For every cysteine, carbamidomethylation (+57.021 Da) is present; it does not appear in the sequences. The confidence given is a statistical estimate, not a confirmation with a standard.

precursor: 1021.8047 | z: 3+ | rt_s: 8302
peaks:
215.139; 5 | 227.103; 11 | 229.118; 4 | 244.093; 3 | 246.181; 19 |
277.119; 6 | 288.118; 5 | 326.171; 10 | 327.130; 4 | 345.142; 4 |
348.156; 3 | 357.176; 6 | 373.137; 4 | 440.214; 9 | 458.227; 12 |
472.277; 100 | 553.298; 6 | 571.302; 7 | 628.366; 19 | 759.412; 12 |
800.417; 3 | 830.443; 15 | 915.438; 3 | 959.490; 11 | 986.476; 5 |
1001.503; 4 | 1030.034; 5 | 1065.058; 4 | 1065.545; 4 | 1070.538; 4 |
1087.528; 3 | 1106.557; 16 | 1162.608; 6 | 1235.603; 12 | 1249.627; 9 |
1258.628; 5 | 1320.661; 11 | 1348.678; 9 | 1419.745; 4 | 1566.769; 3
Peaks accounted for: 246.181 y2; 472.277 y4; 628.366 y6; 759.412 y7; 830.443 y8; 959.490 y9; 1106.557 y10; 1235.603 y11; 1348.678 y12; 229.118 b2; 357.176 b3; 458.227 b4; 571.302 b5; 800.417 b7; 915.438 b8; 986.476 b9; 1087.528 b10; 440.214 b4-18; 553.298 b5-18; 215.139 internal TL; 227.103 internal PE; 244.093 internal DQ; 277.119 internal EF; 288.118 internal DAT; 326.171 internal VPE; 327.130 internal DQT-18; 345.142 internal DQT; 348.156 internal FEA
Top hit: IDQTLTQDATGTM(+15.99)CYLEFEAMGVPEVK
Reliability: 99%
Modified residues: oxidation on M13
Share of listed intensity explained: 84%
Bond coverage: 17 of 26
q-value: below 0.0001
Precursor neutral mass: 3062.392 Da
Order not shown by the fragments: I1-D2, T6-Q7, G11-Y15, G22-V23, P24-E25, V26-K27

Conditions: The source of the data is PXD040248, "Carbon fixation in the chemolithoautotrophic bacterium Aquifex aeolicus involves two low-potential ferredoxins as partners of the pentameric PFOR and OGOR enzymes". In terms of species, the sample is from Aquifex aeolicus. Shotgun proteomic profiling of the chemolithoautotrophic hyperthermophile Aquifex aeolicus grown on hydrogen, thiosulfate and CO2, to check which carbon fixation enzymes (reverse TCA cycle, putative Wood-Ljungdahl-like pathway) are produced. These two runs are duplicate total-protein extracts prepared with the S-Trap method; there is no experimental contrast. Conditions of this sample: strain: VF5; material: cells; medium: SME mineral medium with thiosulfate under H2/CO2; time: late exponential phase; extract: total protein extract (5% SDS), S-Trap digestion. Digestion was done with trypsin. Measured on Q Exactive (HCD).